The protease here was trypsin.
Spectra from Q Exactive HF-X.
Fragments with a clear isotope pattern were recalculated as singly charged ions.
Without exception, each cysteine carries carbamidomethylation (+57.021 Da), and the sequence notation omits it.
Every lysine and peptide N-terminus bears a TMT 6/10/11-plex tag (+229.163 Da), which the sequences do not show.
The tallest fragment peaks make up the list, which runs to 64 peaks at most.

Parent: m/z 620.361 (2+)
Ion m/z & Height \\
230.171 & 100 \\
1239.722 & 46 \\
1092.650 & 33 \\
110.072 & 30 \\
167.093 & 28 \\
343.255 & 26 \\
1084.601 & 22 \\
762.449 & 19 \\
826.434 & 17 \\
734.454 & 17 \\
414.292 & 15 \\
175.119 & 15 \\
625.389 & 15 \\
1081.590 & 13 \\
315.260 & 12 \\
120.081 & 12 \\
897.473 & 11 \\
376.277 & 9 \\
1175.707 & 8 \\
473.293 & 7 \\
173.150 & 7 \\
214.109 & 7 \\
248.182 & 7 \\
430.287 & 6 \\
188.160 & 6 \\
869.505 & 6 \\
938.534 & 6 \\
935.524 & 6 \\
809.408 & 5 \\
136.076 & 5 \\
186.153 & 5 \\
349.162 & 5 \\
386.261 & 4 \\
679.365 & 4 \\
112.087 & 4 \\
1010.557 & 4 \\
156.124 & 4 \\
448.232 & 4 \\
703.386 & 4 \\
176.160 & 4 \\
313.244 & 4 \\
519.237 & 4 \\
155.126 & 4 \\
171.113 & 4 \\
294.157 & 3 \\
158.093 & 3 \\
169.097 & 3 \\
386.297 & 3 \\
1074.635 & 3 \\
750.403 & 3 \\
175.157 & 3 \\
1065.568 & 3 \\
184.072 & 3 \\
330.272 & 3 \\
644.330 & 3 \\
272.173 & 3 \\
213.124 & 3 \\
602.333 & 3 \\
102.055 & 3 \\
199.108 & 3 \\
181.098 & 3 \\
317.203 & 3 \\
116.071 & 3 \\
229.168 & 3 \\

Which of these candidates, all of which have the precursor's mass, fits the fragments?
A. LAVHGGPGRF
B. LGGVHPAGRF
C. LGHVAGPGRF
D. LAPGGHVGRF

Result: D, LAPGGHVGRF. Looking at matched b and y ions, we get 5 for A, 3 for B, 4 for C and 7 for D.

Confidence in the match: very high, 99%
Peak annotations:
| m/z | ion |
|---|---|
| 826.434 | y8 |
| 897.473 | y9 |
| 343.255 | b1 |
| 414.292 | b2 |
| 625.389 | b5 |
| 762.449 | b6 |
| 1074.635 | b9 |
| 809.408 | y8-NH3 |
| 315.260 | a1 |
| 386.297 | a2 |
| 734.454 | a6 |
| 1239.722 | p |
| 294.157 | int. GHV |
| 349.162 | int. PGGH |
| 448.232 | int. PGGHV |
| 110.072 | H immonium |
| 112.087 | R-NH3 immonium |
| 120.081 | F immonium |
| 230.171 | whole tag |